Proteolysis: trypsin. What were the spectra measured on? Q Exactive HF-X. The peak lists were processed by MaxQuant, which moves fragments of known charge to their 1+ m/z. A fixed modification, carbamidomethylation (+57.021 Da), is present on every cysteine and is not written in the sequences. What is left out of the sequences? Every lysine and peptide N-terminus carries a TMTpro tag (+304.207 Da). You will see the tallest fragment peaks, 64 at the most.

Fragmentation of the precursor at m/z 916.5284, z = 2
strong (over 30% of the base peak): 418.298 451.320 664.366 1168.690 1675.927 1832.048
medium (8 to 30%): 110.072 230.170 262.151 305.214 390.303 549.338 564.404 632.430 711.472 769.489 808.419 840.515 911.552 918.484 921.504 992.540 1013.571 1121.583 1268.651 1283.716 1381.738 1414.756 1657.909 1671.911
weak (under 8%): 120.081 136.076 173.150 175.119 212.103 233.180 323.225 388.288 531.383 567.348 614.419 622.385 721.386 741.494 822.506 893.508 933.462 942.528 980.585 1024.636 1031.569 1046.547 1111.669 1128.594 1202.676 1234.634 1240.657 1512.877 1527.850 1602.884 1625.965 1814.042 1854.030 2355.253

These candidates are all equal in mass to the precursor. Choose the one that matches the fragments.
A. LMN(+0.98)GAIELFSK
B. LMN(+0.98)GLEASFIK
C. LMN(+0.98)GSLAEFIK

The answer is C, LMN(+0.98)GSLAEFIK. Totals of matched b and y ions: 10 for A, 14 for B and 20 for C.

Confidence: 99%
Ions assigned: 1832.048 -> prec; 451.320 -> y1; 664.366 -> b3; 418.298 -> b1; 1168.690 -> y8; 549.338 -> b2; 305.214 -> cleaved tag; 711.472 -> y3; 1121.583 -> b8; 1283.716 -> y9; 390.303 -> a1; 1268.651 -> b9; 564.404 -> y2; 840.515 -> y4; 921.504 -> b6; 1414.756 -> y10; 1381.738 -> b10; 992.540 -> b7; 911.552 -> y5; 808.419 -> b5; 120.081 -> imm. F; 1024.636 -> y6; 1111.669 -> y7; 1240.657 -> a9; 893.508 -> a6; 721.386 -> b4; 822.506 -> y4-18